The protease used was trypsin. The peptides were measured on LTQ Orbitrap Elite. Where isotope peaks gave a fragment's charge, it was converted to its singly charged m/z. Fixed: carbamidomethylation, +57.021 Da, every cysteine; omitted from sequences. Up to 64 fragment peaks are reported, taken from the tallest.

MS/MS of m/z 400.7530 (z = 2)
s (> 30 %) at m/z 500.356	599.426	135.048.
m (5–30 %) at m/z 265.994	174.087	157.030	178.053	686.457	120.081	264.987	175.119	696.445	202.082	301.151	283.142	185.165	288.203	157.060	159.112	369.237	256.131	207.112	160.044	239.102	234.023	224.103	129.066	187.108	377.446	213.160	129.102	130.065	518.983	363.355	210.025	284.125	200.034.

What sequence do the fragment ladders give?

With a charge of 2+, the precursor at m/z 400.7530 amounts to 799.491 Da as a neutral molecule.

y-ion ladder, read starting at the C-terminus, from H2O plus a proton (19.018):
y1 175.119: +156.101 = R
y2 288.203: +113.084 = L/I
y4 500.356: +212.153 = a mass that would fit L/I + V
y5 599.426: +99.070 = V
y6 686.457: +87.031 = S
How far from the last y ion to MH+? 114.04 = N

For the b series, read from the N-terminus and start from a proton (1.007):
b2 202.082: +201.075 = a mass that would fit N + S
b3 301.151: +99.069 = V

Reading, N- to C-terminus: NSV<gap 212.153>LR (unresolved stretches are given as masses). Read L as L or I.

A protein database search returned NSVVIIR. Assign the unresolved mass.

212.153 Da is VI, whose residues add up to 212.152.
Whole peptide: calculated 799.492 Da, measured 799.491.

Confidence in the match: high, 98%
Fragment ions: {"y1": 175.119, "y2": 288.203, "y4": 500.356, "y5": 599.426, "y6": 686.457, "b2": 202.082, "b3": 301.151, "b3-H2O": 283.142, "b3-NH3": 284.125, "a2": 174.087, "internal SV-CO": 159.112, "internal VI-CO": 185.165, "internal SV": 187.108, "internal VI": 213.160}